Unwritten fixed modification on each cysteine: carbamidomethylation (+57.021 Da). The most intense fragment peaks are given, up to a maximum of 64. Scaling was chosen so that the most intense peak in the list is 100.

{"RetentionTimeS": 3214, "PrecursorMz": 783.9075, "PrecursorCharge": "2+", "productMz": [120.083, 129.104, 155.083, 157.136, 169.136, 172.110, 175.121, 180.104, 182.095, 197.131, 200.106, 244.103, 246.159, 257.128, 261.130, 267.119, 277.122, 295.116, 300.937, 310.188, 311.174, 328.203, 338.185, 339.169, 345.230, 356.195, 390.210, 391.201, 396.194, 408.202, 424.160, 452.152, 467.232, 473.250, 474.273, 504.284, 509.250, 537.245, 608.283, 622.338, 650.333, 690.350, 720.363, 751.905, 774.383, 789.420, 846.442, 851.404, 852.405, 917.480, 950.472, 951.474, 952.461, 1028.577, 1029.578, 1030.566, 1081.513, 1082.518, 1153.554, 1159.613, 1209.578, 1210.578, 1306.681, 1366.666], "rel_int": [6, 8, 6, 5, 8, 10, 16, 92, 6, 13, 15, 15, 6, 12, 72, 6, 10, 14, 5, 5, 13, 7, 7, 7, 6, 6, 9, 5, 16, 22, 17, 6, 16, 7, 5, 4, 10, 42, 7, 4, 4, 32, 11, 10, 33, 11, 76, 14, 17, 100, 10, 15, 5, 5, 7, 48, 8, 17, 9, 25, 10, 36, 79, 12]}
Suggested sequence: IM[+15.9949]FEIAGVSEEVAR
Conf.: confident, 99%
Elemental formula: C68H111N17O23S; Theoretical neutral mass: 1565.7759 Da; Source protein: Large ribosomal subunit protein uL16 (rplP, A0AAW9JV74); Location: 102-115; Protein's organism: Carnobacterium maltaromaticum; Observed mass: 1565.800 Da; Order not fixed by the main ion series: I1-M2, S9-E10
Peak assignments: y1 = 175.12, y2 = 246.16, y3 = 345.23, y4 = 474.27, y6 = 690.35, y7 = 789.42, y8 = 846.44, y9 = 917.48, y10 = 1030.57, y11 = 1159.61, y12 = 1306.68, b2 = 261.13, b3 = 408.20, b4 = 537.25, b5 = 650.33, y3-NH3 = 328.20, b2-CH4SO = 197.13, a4 = 509.25, a5 = 622.34, prec-CH4SO^2+ = 751.91, int M[+15.9949]F-CO = 267.12, int FE = 277.12, int M[+15.9949]F = 295.12, int FEI = 390.21, int M[+15.9949]FE = 424.16, F immonium = 120.08
Another precursor seems to contribute: QAGVGAMVMSEISER (2+), giving b2 = 200.11, b3 = 257.13, b4 = 356.20, y3 = 391.20, y4 = 504.28, y6 = 720.36, y7 = 851.40, y8 = 950.47, y9 = 1081.51, y11 = 1209.58

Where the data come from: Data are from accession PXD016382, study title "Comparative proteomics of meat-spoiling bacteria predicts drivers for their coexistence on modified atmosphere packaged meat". Experimental condition: material: bacterial cells; medium: meat simulation medium; time: exponential growth phase. Protein cleavage by trypsin. Instrument = Q Exactive HF-X; fragmentation = HCD.